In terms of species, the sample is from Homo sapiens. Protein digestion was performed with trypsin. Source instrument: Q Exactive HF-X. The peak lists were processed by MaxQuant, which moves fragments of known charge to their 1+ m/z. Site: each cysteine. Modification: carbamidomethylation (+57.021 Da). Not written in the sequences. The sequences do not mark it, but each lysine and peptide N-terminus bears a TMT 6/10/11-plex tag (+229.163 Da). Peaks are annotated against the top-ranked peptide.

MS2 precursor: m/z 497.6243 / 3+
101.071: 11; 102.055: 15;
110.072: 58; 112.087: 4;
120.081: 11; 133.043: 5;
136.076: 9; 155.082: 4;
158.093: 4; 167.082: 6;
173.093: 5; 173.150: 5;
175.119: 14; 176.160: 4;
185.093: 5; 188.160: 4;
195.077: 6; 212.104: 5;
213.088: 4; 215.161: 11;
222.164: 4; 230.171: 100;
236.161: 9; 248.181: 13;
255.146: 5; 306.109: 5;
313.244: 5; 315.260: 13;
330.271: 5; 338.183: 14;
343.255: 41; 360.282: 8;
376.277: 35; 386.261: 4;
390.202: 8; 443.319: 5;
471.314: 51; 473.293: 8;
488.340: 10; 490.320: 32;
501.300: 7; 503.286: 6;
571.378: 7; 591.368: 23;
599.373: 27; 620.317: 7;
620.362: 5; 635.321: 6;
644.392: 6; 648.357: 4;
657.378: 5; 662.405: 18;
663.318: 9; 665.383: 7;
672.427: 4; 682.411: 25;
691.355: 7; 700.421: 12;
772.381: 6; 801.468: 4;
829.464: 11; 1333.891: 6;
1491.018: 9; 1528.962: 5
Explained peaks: 376.277 y1 +K, 490.320 y2 +N, 591.368 y3 +T, 662.405 y4 +A, 343.255 b1 +I, 471.314 b2 +Q, 599.373 b3 +Q, 700.421 b4 +T, 829.464 b5 +E, 473.293 y2-NH3, 644.392 y4-H2O, 682.411 b4-H2O, 315.260 a1, 443.319 a2, 571.378 a3, 672.427 a4, 801.468 a5, 101.071 immonium Q, 102.055 immonium E, 230.171 intact tag
Proposed peptide: IQQTEATNK
Chance of being right: 0.99
Modifications: only the fixed ones
Calculated mass: 1489.8506 Da
Bonds covered: 8 of 8
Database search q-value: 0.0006
Taxon: Homo sapiens
Precursor neutral mass: 1489.851 Da
Stretches of unproven order: none